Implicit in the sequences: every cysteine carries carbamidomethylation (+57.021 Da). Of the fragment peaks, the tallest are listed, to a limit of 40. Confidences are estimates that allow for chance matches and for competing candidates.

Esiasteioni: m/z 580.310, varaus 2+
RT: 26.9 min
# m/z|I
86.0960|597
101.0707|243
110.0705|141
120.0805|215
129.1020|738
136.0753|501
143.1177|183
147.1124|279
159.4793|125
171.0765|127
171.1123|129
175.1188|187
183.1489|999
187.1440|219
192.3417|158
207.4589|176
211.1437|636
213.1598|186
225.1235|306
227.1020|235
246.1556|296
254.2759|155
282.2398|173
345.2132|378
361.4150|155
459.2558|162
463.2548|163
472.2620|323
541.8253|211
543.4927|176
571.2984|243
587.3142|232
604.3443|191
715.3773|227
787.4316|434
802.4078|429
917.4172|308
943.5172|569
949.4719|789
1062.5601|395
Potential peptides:
#1 PLFSQQNPTK (0.99)
Modifications: none
Monoisotopic mass: 1158.6033 Da
Explained intensity: 53%
Bond coverage: 8 of 9
Ion assignments:
86.0960 imm L/I
101.0707 imm Q
120.0805 imm F
129.1020 y1-H2O
147.1124 y1
183.1489 a2
211.1437 b2
345.2132 y3
459.2558 y4
571.2984 prec-H2O 2+
587.3142 y5
715.3773 y6
802.4078 y7
949.4719 y8
1062.5601 y9

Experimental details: Sampled organism(s): Prevotella intermedia ATCC 25611 = DSM 20706. Experimental condition: strain: ATCC 25611; medium: brain-heart infusion and tryptic soy broth with hemin, vitamin K and cysteine; time: 24 h growth. Protease for the digest: trypsin. The instrument was Orbitrap Fusion Lumos.